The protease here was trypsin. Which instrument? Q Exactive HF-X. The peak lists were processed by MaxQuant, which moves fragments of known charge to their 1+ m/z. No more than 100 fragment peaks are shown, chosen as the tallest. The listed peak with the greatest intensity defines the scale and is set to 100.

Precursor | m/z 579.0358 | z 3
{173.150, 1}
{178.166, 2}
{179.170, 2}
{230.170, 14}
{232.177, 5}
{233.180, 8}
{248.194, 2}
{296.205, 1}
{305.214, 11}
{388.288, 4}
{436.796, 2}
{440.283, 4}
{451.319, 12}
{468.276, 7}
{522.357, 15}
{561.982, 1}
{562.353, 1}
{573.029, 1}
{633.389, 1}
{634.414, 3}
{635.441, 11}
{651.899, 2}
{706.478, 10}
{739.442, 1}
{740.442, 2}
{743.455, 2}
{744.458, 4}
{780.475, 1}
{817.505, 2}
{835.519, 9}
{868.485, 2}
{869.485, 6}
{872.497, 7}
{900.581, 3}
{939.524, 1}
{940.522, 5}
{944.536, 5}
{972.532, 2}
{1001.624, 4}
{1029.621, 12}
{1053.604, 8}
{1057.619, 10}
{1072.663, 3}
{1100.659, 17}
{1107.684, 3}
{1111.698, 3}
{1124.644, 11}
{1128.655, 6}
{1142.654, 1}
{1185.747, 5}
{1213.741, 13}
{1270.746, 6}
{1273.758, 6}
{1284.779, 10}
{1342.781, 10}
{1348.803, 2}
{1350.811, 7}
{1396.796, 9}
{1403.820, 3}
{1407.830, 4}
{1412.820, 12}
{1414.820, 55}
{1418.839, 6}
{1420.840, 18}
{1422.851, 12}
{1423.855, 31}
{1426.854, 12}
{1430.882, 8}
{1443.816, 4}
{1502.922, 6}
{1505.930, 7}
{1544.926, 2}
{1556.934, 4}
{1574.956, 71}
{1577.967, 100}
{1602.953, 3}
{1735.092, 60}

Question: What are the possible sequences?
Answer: (+304.21)-YK(+304.21)EALAK(+304.21)
Estimated probability: 99%
Other candidates: none close

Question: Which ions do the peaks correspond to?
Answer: 305.214 whole tag; 440.283 a1; 451.319 y1; 468.276 b1; 522.357 y2; 573.029 parent-H2O+++; 634.414 y6++; 635.441 y3; 706.478 y4; 817.505 y5-H2O; 835.519 y5; 900.581 b2; 1001.624 a3; 1029.621 b3; 1072.663 a4; 1100.659 b4; 1185.747 a5; 1213.741 b5; 1284.779 b6; 1735.092 parent